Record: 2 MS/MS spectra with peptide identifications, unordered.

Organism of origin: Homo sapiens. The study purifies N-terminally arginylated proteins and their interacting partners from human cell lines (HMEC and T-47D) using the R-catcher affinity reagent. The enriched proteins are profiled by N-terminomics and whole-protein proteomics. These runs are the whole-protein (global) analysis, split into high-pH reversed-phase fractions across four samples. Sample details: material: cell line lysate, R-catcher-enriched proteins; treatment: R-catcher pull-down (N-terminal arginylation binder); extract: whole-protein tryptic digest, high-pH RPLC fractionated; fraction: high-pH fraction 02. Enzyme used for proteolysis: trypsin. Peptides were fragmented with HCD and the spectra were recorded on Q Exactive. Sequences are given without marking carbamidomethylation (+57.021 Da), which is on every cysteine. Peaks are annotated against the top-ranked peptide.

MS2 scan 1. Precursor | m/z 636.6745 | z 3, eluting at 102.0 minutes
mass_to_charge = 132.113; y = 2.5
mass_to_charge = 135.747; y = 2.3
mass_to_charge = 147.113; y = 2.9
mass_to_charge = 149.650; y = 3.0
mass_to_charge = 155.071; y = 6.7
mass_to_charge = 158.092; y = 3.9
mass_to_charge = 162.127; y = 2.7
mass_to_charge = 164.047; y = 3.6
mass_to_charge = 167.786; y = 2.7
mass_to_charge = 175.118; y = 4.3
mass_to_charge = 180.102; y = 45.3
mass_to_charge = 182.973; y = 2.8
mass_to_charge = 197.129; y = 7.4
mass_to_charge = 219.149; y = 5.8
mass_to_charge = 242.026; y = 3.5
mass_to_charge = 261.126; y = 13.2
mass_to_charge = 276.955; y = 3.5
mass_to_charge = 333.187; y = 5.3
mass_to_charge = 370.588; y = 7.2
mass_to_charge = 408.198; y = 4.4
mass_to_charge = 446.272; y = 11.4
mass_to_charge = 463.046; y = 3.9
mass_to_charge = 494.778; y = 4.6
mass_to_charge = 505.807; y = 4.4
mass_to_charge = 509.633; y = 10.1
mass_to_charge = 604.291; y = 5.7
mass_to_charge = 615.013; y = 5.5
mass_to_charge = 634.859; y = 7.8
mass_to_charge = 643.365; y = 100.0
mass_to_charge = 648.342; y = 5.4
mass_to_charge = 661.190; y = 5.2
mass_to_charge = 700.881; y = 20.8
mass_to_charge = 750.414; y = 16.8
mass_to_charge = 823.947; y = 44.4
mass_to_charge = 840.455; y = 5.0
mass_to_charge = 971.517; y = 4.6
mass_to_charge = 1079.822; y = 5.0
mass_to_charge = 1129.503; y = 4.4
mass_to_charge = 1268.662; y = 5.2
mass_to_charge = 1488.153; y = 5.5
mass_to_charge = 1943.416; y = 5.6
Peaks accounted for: y1-NH3 at 158.092, y1 at 175.118, b2-CH4SO at 197.129, b2 at 261.126, y3 at 333.187, b3 at 408.198, y4 at 446.272, y9(2+) at 494.778, b5-H2O at 604.291, precursor-CH4SO(3+) at 615.013, y12-NH3(2+) at 634.859, y12(2+) at 643.365, y13(2+) at 700.881, y14(2+) at 750.414, y15(2+) at 823.947, y9-NH3 at 971.517
Candidate: IM[+15.9949]FVDPSLTVRADITGR at M+1 99%
Formula: C83H139N23O26S
Share of listed intensity explained: 63%
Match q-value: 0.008
Protein: Anterior gradient protein 2 homolog (AGR2, O95994)
Stretches of unproven order: I1-M2, P6-L8, T9-D13, T15-G16

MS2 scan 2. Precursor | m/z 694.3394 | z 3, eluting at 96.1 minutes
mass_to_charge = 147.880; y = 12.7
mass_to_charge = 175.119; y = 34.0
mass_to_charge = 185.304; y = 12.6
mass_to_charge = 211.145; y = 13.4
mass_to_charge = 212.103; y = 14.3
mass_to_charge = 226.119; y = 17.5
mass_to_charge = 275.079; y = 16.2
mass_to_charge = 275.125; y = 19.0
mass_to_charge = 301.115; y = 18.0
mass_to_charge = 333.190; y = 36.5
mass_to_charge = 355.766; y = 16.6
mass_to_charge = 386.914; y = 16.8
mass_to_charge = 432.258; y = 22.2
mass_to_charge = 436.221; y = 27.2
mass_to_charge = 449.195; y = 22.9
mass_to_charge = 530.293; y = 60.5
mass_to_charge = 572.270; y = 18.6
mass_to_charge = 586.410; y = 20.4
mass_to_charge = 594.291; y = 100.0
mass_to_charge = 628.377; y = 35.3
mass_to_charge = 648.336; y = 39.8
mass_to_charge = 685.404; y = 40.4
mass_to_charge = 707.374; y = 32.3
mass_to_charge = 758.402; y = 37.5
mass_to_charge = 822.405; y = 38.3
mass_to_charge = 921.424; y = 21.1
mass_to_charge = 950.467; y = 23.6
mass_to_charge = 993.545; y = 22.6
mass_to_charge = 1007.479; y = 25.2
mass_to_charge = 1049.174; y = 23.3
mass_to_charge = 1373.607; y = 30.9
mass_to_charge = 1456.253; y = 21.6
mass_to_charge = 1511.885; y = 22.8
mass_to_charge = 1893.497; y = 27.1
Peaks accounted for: b2 at 211.145, internal PGA at 226.119, internal CGG at 275.079, internal GGAD at 301.115, y4 at 436.221, y6-CH4SO at 530.293, y6 at 594.291, y7 at 707.374, y8-CH4SO at 758.402, y8 at 822.405, y10 at 950.467, y11 at 1007.479, b14 at 1373.607
Candidate: LPGAICSLTCGGADIGTAM[+15.9949]AK at M+1 90%
Formula: C85H146N24O30S3
Share of listed intensity explained: 47%
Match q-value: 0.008
Protein: Alpha-aminoadipic semialdehyde dehydrogenase (ALDH7A1, P49419)
Stretches of unproven order: L1-P2, G3-C10, G12-A13, G16-T17, A18-K21